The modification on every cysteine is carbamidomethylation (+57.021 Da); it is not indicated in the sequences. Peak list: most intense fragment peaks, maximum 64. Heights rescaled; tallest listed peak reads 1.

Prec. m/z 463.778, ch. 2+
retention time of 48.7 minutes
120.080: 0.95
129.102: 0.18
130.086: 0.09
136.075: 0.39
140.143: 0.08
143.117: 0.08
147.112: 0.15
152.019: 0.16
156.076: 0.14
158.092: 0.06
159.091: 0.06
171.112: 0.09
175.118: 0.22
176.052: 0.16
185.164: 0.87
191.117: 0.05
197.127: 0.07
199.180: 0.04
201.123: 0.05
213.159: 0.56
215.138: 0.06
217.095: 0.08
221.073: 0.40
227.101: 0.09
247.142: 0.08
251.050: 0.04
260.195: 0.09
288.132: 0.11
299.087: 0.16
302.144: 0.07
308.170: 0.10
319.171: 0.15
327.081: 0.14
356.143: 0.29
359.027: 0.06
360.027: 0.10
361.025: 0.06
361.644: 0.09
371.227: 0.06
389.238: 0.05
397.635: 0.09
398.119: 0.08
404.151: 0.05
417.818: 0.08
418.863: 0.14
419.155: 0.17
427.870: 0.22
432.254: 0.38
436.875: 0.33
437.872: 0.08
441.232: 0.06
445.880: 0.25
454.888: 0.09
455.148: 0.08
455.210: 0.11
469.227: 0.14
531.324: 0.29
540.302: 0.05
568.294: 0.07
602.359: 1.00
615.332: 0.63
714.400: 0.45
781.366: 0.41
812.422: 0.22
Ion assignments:
  147.112 y1 +K
  260.195 y2 +I
  389.238 y3 +E
  615.332 y5 +PE
  308.170 y5 2+
  714.400 y6 +V
  213.159 b2 +VI
  129.102 y1-H2O
  130.086 y1-NH3
  371.227 y3-H2O
  185.164 a2
  356.143 int PEE
  455.210 int VPEE
  469.227 int PEEI
Candidates, best first:
1. VIVPEEIK | 99%
Calculated mass: 925.5484 Da
Intensity explained: 31%
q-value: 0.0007
Protein match: Titin (Ttn, A2ASS6)
Protein's organism: Mus musculus
Precursor neutral mass: 925.541 Da
Peptide ends: one end was not made by the enzyme
Order not fixed by the main ion series: V1-I2, P4-E5

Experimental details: Sample from Mus musculus. For digestion, trypsin was used. Instrument: Q Exactive HF; fragmentation: HCD.